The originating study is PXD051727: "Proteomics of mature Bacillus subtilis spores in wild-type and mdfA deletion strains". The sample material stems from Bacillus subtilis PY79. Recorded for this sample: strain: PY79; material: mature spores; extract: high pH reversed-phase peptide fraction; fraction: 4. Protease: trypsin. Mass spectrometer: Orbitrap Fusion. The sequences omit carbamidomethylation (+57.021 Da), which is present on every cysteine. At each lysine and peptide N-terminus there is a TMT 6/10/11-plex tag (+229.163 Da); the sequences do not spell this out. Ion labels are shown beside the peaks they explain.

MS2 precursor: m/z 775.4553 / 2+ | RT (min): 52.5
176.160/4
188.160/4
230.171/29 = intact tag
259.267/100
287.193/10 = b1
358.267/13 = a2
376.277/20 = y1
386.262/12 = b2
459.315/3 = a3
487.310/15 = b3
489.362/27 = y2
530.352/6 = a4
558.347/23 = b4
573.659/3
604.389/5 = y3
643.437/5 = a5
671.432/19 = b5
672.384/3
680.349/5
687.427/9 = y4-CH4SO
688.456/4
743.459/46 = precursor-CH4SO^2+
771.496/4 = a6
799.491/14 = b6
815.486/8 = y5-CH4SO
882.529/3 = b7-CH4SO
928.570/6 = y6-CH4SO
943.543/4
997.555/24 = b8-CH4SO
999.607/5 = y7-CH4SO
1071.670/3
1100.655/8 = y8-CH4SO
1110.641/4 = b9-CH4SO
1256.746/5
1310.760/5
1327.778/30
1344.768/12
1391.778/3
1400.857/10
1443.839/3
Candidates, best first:
* GVTALQM[Oxidation]DIK	99%
Modified residues: oxidation on M7
Monoisotopic mass: 1548.8951 Da
Mass error: +0.6 ppm
Intensity explained: 62%
Cleavages seen: 9 of 9
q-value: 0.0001
Protein: Polyribonucleotide nucleotidyltransferase (pnp, P50849)
Location: 502-511
Protein's organism: Bacillus subtilis
Measured neutral mass: 1548.896 Da